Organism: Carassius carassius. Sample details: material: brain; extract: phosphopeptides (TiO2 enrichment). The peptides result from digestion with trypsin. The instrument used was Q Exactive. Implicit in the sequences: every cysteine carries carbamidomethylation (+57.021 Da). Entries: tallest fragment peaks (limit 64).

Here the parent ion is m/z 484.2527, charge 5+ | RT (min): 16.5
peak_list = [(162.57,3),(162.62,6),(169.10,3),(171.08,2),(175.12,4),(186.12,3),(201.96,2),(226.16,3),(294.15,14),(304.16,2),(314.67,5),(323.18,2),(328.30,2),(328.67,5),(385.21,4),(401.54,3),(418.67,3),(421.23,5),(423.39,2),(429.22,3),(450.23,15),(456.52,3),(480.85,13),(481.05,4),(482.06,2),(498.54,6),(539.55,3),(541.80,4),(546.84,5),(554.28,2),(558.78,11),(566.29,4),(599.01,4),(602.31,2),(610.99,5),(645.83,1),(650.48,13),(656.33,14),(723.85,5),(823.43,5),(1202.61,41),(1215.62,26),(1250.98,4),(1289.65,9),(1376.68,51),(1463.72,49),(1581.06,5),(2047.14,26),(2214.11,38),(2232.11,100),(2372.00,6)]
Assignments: y1 +R 175.12 | y4 +SST 450.23 | y5++ +H 294.15 | y10 1202.61 | y10+++ 401.54 | y11 +S 1289.65 | y12 +S 1376.68 | y13 +S 1463.72 | y20 2232.11 | b2 +GK 186.12 | b8++ 421.23 | b12 1215.62 | b17+++ 610.99 | y13-NH3++ 723.85 | y20-H2O 2214.11 | b2-NH3 169.10 | b8-H2O 823.43 | parent-NH3^5 480.85 | parent-NH3^5 13C 481.05
Match: GKGSFR[+14.0157]GHLSSSPQRPHHSSTR
Conf.: less likely